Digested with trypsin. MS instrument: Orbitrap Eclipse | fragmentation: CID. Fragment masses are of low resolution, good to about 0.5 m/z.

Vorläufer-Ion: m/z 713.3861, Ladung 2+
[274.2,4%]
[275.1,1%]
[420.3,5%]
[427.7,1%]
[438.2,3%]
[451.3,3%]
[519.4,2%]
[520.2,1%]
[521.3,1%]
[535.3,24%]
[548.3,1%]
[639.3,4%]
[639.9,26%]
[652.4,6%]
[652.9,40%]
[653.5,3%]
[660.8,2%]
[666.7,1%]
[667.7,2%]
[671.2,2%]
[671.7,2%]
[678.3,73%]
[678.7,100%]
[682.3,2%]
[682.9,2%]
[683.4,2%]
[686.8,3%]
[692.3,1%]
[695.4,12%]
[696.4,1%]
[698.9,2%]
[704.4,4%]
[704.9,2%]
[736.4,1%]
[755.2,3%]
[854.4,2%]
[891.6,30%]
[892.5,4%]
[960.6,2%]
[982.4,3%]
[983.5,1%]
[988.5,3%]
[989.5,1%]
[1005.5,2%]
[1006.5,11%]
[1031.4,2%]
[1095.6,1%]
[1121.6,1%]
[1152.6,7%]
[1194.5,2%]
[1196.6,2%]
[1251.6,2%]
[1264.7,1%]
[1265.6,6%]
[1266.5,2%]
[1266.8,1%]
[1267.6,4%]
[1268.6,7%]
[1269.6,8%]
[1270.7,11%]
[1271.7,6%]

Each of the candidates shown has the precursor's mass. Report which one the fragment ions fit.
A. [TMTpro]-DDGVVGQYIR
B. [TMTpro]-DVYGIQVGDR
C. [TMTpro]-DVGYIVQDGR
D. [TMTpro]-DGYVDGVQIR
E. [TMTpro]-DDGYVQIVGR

Choice E ([TMTpro]-DDGYVQIVGR). b and y ions that find a matching peak: 6 for A, 5 for B, 5 for C, 5 for D and 11 for E.

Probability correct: 0.99
Matched peaks: b1 at 420.3 | b2 at 535.3 | parent-H2O(2+) at 704.4 | b5 at 854.4 | y8 at 891.6 | y8 13C at 892.5 | b6 at 982.4 | b6 13C at 983.5 | y9-H2O at 988.5 | y9 at 1006.5